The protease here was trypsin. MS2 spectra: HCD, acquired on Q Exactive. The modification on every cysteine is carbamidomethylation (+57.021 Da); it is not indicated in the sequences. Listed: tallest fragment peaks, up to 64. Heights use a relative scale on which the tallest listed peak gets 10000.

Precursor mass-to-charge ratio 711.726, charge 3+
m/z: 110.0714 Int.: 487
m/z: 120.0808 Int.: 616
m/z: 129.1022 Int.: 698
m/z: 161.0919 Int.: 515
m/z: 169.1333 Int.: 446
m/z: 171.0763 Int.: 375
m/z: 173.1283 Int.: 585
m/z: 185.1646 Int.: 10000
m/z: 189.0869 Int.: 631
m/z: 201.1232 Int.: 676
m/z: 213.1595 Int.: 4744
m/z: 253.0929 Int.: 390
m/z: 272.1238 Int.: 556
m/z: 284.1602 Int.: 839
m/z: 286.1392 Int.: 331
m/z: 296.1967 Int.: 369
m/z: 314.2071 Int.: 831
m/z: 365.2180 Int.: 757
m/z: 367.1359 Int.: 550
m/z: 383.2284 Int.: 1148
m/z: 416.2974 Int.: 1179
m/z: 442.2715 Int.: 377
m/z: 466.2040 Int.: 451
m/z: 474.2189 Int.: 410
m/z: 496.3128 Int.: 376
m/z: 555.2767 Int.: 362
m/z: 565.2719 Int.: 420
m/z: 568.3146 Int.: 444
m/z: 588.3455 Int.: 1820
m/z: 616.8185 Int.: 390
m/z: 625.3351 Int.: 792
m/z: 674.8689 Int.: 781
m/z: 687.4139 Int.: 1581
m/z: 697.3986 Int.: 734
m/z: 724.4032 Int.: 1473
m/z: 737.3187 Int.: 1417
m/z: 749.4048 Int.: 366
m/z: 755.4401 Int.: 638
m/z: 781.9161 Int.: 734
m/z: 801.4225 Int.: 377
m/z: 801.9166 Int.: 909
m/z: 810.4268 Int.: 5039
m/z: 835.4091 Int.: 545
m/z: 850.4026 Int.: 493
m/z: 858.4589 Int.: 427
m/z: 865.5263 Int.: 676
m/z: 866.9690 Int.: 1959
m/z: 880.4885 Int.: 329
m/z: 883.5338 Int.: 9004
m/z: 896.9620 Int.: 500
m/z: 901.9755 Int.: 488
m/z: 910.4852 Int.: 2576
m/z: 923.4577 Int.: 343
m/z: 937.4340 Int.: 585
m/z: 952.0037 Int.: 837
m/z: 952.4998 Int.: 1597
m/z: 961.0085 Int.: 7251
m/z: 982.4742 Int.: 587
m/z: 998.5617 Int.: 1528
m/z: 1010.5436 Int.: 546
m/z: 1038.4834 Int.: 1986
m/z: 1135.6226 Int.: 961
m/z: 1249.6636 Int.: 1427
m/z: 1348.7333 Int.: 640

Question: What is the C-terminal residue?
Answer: Lysine, K.

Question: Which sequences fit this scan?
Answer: LVTSIGDVVNHDPVVGDRLK
Confidence: 99%

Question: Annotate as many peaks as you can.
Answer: imm H at 110.0714, y1-H2O+ at 129.1022, int(TS-CO) at 161.0919, int(TS-H2O) at 171.0763, int(VT-CO) at 173.1283, a2+ at 185.1646, int(TS) at 189.0869, int(VT) at 201.1232, b2+ at 213.1595, int(HD) at 253.0929, int(GDV) at 272.1238, int(IGD) at 286.1392, b3-H2O+ at 296.1967, b3+ at 314.2071, int(NHD) at 367.1359, b4-H2O+ at 383.2284, y3+ at 416.2974, y8++ at 442.2715, int(VNHD) at 466.2040, b5-H2O+ at 496.3128, y5+ at 588.3455, b12-H2O++ at 616.8185, y11++ at 625.3351, y12++ at 674.8689, y6+ at 687.4139, y13++ at 724.4032, y14++ at 781.9161, y15-H2O++ at 801.4225, y15++ at 810.4268, y16-NH3++ at 858.4589, y8-H2O+ at 865.5263, y16++ at 866.9690, y8+ at 883.5338, y17-NH3++ at 901.9755, y17++ at 910.4852, y18-H2O++ at 952.0037, y18-NH3++ at 952.4998, y18++ at 961.0085, y19++ at 1010.5436, y11+ at 1249.6636, y12+ at 1348.7333

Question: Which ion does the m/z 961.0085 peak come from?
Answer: The peak at m/z 961.0085 is y18++: the last 18 residues (TSIGDVVNHDPVVGDRLK), charge 2+.

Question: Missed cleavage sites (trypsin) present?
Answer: The chain stayed uncut after R18, which makes 1.

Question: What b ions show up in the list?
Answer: b2 and b3.